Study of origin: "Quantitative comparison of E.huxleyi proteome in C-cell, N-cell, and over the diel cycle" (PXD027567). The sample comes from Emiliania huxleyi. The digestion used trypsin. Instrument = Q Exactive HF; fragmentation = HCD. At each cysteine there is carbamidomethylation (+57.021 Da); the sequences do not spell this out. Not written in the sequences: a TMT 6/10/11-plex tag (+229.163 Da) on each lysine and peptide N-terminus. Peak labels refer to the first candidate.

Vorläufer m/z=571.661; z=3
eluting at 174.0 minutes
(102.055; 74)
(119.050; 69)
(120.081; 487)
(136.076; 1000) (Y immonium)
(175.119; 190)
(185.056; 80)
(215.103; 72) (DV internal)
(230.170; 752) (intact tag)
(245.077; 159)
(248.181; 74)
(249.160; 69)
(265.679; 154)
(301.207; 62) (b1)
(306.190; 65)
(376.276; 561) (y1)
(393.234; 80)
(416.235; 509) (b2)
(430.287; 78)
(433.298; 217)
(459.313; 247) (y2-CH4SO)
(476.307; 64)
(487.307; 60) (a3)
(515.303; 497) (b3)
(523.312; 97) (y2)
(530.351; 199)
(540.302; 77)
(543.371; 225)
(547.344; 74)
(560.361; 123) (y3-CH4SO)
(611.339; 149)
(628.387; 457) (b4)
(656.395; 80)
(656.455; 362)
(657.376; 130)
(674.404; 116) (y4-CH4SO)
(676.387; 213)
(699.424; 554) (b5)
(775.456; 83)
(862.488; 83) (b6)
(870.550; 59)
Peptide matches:
* ADVIAYLNTM(+15.99)K (firm)
Chemical formula: C71[13C]8H131N15[15N]2O22S | Monoisotopic mass: 1711.9584 Da | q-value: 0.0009 | Neutral mass: 1711.961 Da